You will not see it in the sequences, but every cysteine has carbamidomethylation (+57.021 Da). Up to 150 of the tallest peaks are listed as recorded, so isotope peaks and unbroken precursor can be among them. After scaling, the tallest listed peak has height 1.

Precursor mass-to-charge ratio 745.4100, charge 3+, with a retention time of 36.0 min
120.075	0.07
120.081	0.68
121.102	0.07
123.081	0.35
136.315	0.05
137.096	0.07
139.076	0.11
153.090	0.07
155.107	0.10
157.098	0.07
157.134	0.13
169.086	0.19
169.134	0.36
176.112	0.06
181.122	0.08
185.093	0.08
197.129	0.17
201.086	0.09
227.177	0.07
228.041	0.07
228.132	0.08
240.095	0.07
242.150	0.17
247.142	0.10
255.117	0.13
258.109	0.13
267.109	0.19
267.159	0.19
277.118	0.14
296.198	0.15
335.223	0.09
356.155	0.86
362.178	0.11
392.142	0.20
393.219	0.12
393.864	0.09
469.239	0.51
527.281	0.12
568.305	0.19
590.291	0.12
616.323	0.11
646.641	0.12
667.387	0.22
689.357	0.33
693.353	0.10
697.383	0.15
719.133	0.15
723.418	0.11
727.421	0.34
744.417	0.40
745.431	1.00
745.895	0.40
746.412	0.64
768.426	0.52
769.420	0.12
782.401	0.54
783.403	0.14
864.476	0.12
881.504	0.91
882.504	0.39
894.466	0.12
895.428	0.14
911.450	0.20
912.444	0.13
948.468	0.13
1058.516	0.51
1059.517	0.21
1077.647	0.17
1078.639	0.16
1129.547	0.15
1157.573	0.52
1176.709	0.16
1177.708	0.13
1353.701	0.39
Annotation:
356.155	y3
469.239	y4
568.305	y5
667.387	y6
782.401	y7
911.450	y8
1058.516	y9
1157.573	y10
1353.701	y12
242.150	b3
768.426	b8
881.504	b9
1077.647	b11
1176.709	b12
201.086	y2-H2O
864.476	b9-NH3
157.134	a2
157.098	internal GV
169.134	internal PV-CO
197.129	internal PV
228.132	internal GLG
247.142	internal VF
258.109	internal EQ
267.109	internal HQ(deam)
277.118	internal FE
296.198	internal PVV
392.142	internal FED
120.081	immonium F
783.403	y7 13C
882.504	b9 13C
1059.517	y9 13C
1177.708	b12 13C
Peptide call: ALGLGVEQLPVVFEDVVLHQ(deam)A (0.99)
Mods: deamidation on Q20
Chemical formula: C103H164N24O31
Calculated monoisotopic mass: 2233.1994 Da
Precursor error: +3.9 ppm
Explained intensity: 56%

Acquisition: Material from Homo sapiens was analysed. Sample details: run type: fraction series; strain: HEK293; material: cells; fraction: 06. Fragmentation | HCD.